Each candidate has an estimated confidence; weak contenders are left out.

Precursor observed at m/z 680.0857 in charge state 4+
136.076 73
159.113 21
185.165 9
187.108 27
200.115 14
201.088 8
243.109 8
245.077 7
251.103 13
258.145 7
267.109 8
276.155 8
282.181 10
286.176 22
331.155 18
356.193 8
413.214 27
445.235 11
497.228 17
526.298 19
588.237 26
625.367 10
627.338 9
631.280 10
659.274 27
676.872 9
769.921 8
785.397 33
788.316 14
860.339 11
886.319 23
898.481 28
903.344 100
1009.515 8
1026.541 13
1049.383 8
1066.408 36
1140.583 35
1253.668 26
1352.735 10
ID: [+43.0058]-RMPC[+57.0215]AEDYLSVVLNQLC[+57.0215]VLHEK 0.90
Monoisotopic mass: 2716.3135 Da
Precursor mass error: +0.1 ppm
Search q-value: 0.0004
Protein match: Albumin (ALB, P02768)
Stretches of unproven order: P3-C4, S10-V11, E21-K22
Peak assignments:
276.155,y2
413.214,y3
526.298,y4
625.367,y5
785.397,y6
898.481,y7
1026.541,y8
1140.583,y9
1253.668,y10
627.338,y10++
1352.735,y11
676.872,y11++
769.921,y13++
200.115,b1
331.155,b2
588.237,b4
659.274,b5
788.316,b6
903.344,b7
1066.408,b8
258.145,y2-H2O
1009.515,y8-NH3
886.319,b7-NH3
1049.383,b8-NH3
631.280,a5
159.113,int. SV-CO
187.108,int. SV
201.088,int. AE
243.109,int. NQ
245.077,int. ED
267.109,int. HE
286.176,int. SVV
356.193,int. LNQ
136.076,imm Y

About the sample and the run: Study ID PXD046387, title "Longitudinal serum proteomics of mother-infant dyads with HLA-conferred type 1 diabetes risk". Sample: Homo sapiens. The sample: material: serum; clinical group: HLA-conferred type 1 diabetes risk. Protease used: trypsin. The instrument in this experiment was Q Exactive HF; ions were fragmented by HCD.